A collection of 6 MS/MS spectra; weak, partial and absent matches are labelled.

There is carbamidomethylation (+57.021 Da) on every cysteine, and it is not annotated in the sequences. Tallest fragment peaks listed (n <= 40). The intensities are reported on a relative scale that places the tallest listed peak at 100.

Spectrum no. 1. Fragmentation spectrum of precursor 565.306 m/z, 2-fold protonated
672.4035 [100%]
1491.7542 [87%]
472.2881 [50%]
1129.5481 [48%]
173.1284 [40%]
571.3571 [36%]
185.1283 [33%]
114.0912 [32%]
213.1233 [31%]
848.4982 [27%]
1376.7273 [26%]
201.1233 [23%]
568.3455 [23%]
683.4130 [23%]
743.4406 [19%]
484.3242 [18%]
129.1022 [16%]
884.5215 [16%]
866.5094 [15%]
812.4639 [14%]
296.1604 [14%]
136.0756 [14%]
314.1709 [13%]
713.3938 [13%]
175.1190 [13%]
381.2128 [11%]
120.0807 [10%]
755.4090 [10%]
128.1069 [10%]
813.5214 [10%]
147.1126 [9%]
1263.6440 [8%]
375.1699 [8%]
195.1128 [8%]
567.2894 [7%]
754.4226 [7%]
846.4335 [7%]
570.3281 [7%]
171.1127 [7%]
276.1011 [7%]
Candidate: unassigned

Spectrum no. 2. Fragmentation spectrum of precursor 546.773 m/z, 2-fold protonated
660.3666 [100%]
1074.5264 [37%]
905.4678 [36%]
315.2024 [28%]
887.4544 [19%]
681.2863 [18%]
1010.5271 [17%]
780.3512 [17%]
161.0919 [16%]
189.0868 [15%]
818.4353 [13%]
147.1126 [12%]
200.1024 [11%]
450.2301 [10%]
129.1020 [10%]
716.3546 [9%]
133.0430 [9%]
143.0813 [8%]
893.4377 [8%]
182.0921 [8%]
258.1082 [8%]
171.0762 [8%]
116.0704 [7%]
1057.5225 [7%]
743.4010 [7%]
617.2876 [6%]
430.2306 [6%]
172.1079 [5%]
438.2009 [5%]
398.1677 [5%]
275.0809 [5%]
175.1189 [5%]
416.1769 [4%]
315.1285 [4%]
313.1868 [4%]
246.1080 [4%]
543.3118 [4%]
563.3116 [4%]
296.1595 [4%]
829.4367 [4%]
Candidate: QAIVNEGM(ox)SK
Probability: 0.80
Interpreted peaks:
147.1126: y1
438.2009: y4
681.2863: y6
780.3512: y7
893.4377: y8
200.1024: b2
313.1868: b3
129.1020: y1-H2O
617.2876: y6-CH4SO
716.3546: y7-CH4SO
829.4367: y8-CH4SO
182.0921: b2-H2O
296.1595: b3-NH3
172.1079: a2

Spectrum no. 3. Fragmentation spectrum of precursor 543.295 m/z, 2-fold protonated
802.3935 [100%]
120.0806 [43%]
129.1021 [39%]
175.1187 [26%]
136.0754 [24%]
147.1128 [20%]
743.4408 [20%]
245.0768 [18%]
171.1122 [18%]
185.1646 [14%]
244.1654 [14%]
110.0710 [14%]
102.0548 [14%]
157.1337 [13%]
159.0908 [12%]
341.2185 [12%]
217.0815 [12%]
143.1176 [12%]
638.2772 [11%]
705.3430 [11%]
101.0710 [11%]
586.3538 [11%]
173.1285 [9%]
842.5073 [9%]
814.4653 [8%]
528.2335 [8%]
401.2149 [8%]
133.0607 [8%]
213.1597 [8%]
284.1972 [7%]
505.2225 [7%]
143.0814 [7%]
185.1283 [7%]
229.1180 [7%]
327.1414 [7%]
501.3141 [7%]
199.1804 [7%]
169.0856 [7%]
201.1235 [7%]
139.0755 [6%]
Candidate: LGLPSLGEDGK
Probability: 0.85
Chemical formula: C47H80N12O17 | Cleavages seen: 5 of 10 | Order not fixed by the main ion series: L1-G2, S5-L6, G7-G10
Interpreted peaks:
147.1128: y1
505.2225: y5
705.3430: y7
802.3935: y8
171.1122: b2
284.1972: b3
129.1021: y1-H2O
143.1176: a2
102.0548: imm. E

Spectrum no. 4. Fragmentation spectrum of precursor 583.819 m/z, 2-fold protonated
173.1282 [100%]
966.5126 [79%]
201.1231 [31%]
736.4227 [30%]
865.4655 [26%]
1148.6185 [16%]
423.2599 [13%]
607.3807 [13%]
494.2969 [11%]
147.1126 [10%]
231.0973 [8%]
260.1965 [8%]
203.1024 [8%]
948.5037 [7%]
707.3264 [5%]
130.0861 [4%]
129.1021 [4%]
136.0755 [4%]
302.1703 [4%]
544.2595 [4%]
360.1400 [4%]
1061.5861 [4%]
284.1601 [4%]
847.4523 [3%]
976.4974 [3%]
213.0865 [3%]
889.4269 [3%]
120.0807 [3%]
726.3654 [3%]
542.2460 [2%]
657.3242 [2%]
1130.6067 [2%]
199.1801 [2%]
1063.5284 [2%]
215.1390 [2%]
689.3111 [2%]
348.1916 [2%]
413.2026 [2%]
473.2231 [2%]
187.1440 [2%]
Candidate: not identified

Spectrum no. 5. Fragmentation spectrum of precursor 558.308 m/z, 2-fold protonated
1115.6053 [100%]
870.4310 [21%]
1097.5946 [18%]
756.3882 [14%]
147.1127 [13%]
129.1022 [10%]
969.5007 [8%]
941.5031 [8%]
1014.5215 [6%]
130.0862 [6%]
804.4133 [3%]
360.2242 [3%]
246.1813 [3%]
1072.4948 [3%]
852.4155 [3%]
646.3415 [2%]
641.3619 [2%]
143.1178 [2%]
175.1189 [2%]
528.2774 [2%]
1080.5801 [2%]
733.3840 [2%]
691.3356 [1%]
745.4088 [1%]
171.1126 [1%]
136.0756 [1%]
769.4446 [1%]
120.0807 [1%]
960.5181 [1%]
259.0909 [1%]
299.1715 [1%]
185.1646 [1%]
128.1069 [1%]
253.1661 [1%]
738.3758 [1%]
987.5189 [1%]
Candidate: no peptide assigned

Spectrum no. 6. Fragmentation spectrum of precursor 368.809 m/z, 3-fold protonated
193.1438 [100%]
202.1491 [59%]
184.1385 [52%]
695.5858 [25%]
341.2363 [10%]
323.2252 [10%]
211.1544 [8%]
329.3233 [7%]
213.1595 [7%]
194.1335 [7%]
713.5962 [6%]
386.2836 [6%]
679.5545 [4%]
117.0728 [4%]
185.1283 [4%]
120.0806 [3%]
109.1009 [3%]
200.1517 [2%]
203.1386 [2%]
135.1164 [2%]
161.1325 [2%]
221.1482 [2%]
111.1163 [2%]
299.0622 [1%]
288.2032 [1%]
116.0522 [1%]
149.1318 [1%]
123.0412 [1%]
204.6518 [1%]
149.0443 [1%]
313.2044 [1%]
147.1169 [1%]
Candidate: not identified

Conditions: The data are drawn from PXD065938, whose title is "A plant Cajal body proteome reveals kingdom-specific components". Organism: Nicotiana benthamiana. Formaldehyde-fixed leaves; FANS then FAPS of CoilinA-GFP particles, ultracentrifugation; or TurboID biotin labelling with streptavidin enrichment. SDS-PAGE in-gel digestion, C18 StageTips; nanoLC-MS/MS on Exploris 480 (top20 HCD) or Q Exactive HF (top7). The digestion used trypsin. Processing: isotope clusters collapsed and converted to charge 1; other peaks left as measured.